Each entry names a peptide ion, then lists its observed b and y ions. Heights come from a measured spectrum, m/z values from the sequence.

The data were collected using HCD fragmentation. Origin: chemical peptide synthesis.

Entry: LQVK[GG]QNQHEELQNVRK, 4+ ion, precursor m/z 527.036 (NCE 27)
147.113: 1 (y1);
242.150: 27 (b2);
258.666: 1 (y4++);
303.214: 2 (y2);
341.218: 3 (b3);
379.238: 2 (y6++);
402.282: 2 (y3);
465.576: 2 (y11+++);
508.280: 6 (y8++);
516.325: 10 (y4);
576.810: 9 (y9++);
588.975: 28 (y13+++);
610.313: 4 (b9++);
621.998: 100 (y14+++);
640.839: 1 (y10++);
644.384: 4 (y5);
653.677: 4 (b15+++);
664.684: 8 (y15+++);
674.834: 7 (b10++);
697.860: 6 (y11++);
731.376: 3 (b11++);
757.468: 1 (y6);
761.890: 9 (y12++);
882.959: 3 (y13++);
886.510: 2 (y7);
1015.553: 1 (y8)

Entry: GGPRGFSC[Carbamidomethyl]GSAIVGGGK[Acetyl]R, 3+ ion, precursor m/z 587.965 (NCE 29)
175.119: 6 (y1);
308.182: 7 (y6++);
330.167: 2 (b7++);
402.246: 2 (y3);
438.693: 4 (b9++);
459.267: 20 (y4);
482.209: 7 (b10++);
516.289: 100 (y5);
517.727: 17 (b11++);
572.294: 4 (b6);
574.269: 6 (b12++);
615.357: 74 (y6);
659.326: 5 (b7);
728.441: 16 (y7);
799.478: 2 (y8);
819.357: 2 (b8);
824.423: 2 (y16++);
876.378: 4 (b9);
963.410: 5 (b10);
1034.447: 39 (b11);
1147.531: 9 (b12)

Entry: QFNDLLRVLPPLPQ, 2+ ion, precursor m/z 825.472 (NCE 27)
147.076: 5 (y1);
244.129: 100 (y2);
276.134: 1 (b2);
454.266: 3 (y4);
550.317: 2 (b9++);
551.319: 86 (y5);
598.843: 5 (b10++);
647.369: 4 (b11++);
664.403: 2 (y6);
703.911: 4 (b12++);
752.438: 1 (b13++);
919.572: 2 (y8);
986.542: 3 (b8);
1032.656: 2 (y9);
1099.626: 51 (b9);
1196.679: 2 (b10);
1374.810: 2 (y12);
1406.815: 40 (b12)

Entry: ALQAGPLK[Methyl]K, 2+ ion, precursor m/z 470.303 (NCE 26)
147.113: 6 (y1);
185.128: 37 (b2);
289.223: 7 (y2);
313.187: 40 (b3);
378.242: 85 (y7++);
384.224: 13 (b4);
434.784: 36 (y8++);
441.246: 4 (b5);
499.360: 18 (y4);
556.382: 67 (y5);
627.419: 100 (y6);
651.382: 3 (b7);
755.477: 60 (y7);
793.493: 1 (b8)

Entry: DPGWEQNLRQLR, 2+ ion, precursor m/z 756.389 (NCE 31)
175.119: 2 (y1);
464.278: 2 (y7++);
650.349: 2 (y10++);
698.876: 100 (y11++)

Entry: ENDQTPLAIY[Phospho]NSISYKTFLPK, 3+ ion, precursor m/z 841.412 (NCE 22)
244.093: 4 (b2);
244.166: 3 (y2);
359.120: 1 (b3);
487.178: 3 (b4);
588.226: 10 (b5);
649.361: 1 (y11++);
770.876: 10 (y12++);
827.418: 10 (y13++);
862.937: 17 (y14++);
869.400: 1 (b8);
919.479: 3 (y15++);
968.005: 100 (y16++);
983.556: 2 (y8);
1018.529: 24 (y17++);
1082.558: 3 (y18++);
1140.072: 6 (y19++)

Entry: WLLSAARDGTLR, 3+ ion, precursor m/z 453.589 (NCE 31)
175.119: 8 (y1);
300.171: 5 (b2);
394.722: 2 (y7++);
430.241: 4 (y8++);
446.272: 8 (y4);
473.757: 31 (y9++);
530.299: 100 (y10++);
561.299: 3 (y5);
586.841: 66 (y11++)

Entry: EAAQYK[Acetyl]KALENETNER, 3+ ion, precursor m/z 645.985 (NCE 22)
175.119: 3 (y1);
201.087: 14 (b2);
272.124: 7 (b3);
304.162: 3 (y2);
381.672: 12 (y6++);
400.183: 8 (b4);
418.204: 11 (y3);
431.227: 2 (b7++);
446.194: 10 (y7++);
466.745: 15 (b8++);
502.736: 7 (y8++);
519.252: 43 (y4);
523.287: 14 (b9++);
538.254: 2 (y9++);
563.246: 5 (b5);
587.809: 17 (b10++);
602.302: 28 (y10++);
644.830: 6 (b11++);
648.295: 21 (y5);
687.355: 49 (y11++);
709.352: 13 (b12++);
733.352: 7 (b6);
759.875: 8 (b13++);
762.338: 56 (y6);
768.886: 100 (y12++);
832.916: 38 (y13++);
868.434: 52 (y14++);
891.380: 47 (y7);
903.953: 4 (y15++);
932.484: 8 (b8);
1004.464: 7 (y8);
1045.568: 5 (b9);
1075.501: 2 (y9);
1174.610: 3 (b10)